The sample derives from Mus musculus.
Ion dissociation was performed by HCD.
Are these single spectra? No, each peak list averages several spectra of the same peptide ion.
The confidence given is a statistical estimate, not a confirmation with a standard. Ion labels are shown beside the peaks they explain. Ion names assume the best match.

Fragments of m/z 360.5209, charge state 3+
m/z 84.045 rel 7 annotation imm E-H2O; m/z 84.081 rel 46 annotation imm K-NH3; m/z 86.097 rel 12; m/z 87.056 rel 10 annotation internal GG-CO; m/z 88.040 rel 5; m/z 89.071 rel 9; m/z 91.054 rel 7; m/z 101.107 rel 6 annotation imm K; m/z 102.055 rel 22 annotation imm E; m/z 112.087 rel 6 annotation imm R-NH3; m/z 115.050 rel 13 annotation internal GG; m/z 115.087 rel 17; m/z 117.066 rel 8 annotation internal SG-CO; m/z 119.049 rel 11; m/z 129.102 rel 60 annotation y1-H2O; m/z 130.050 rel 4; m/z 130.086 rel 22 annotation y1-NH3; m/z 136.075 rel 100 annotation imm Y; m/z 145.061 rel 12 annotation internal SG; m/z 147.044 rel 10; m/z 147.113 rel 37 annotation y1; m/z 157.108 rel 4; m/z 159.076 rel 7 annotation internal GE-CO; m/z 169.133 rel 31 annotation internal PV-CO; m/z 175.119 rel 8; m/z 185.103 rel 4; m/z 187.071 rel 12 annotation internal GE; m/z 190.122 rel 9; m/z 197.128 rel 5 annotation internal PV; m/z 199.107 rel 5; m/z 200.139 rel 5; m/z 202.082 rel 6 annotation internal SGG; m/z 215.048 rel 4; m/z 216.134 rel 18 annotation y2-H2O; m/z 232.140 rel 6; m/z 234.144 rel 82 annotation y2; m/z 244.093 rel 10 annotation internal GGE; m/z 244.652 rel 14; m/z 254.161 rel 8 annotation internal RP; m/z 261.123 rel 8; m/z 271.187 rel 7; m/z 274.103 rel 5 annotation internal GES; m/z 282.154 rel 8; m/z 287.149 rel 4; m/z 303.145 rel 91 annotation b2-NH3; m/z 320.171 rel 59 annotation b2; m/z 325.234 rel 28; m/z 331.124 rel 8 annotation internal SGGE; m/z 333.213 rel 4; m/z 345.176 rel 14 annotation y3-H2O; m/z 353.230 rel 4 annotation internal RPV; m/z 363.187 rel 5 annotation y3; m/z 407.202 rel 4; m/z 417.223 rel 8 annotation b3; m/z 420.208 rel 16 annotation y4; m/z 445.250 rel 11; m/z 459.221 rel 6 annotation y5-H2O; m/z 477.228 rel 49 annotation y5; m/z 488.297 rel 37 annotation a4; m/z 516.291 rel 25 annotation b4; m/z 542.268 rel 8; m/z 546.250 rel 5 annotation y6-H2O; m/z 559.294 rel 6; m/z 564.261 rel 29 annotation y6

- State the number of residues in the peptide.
  10 residues in total.

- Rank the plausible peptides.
  1) YRPVSGGESK, probability 0.99

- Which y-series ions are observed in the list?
  y1, y2, y3, y4, y5 and y6.

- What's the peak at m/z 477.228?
  At m/z 477.228 the ion is y5, which denotes the last 5 residues (GGESK), charge 1+.